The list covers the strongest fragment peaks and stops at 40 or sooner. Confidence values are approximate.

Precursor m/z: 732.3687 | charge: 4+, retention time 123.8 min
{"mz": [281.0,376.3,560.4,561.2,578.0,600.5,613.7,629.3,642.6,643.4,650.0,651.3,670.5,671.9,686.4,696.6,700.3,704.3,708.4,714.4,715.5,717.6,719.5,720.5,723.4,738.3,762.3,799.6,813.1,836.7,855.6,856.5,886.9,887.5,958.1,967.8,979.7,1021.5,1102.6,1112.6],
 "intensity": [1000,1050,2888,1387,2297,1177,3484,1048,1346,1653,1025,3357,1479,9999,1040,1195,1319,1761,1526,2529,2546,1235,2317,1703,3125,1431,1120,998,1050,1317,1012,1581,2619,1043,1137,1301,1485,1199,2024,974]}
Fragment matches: y10++ = 651.3, y4+ = 723.4, y3+ = 560.4, b12++ = 886.9, y11++ = 715.5, y9++ = 578.0, b17++ = 1102.6, a5+ = 856.5, b15++ = 979.7, y3+ isotope = 561.2, y1+ = 376.3, b7+ = 1112.6
Candidate sequences: {"[+229.1629]-QWQPDVEWAQQFGGAVM[+15.9949]YPSK[+229.1629]": "probable"}
Mods: a TMT 6/10/11-plex tag on the N-terminus, oxidation on M17 and a TMT 6/10/11-plex tag on K21 | Elemental formula: C129[13C]8H198N30[15N]2O37S | Calculated mass: 2925.4525 Da | Precursor error: -2.3 ppm | Matched intensity: 34% | Backbone bonds with an ion: 8 of 20 | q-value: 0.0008

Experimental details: Origin (species): Homo sapiens. Experimental condition: fraction: 18. Enzyme used for proteolysis: trypsin. The peptide ions were fragmented by CID; the mass spectrometer was Orbitrap Fusion Lumos. The fragment scans are low resolution (about ±0.5 m/z).